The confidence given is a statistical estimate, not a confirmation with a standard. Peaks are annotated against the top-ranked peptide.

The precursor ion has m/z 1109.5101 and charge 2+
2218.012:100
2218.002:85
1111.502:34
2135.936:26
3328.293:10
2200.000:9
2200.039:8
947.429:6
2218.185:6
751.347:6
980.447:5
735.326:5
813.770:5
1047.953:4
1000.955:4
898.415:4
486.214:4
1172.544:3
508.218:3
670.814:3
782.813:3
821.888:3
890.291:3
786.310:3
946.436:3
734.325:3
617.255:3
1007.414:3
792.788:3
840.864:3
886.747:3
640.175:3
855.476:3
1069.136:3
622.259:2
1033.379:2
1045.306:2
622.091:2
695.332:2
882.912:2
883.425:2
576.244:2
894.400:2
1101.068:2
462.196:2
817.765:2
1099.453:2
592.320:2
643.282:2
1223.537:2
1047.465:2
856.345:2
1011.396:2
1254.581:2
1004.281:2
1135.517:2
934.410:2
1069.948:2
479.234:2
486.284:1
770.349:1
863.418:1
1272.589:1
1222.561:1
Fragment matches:
y6+	735.326
y8+ +PN	946.436
y9+ +T	1047.465
b6+	751.347
b7+ +F	898.415
b11+	1272.589
b6-NH3+	734.325
b8-NH3+	980.447
b11-H2O+	1254.581
parent+	2218.012
Top candidate: LYLNSC(cam)FVSSTPNPQSM(ox)EK 90%
Modifications: carbamidomethylation on C6 and oxidation on M17
Formula: C95H148N24O33S2
Error: -1.2 ppm
Matched intensity: 31%
Cleavages seen: 5 of 18
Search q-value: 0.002
Neutral mass: 2217.006 Da
Residues the ladder does not order: L1-C6, V8-S10, P12-N13, P14-K19

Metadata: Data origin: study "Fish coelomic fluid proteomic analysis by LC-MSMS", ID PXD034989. The digestion used trypsin. Spectrometer: timsTOF Pro.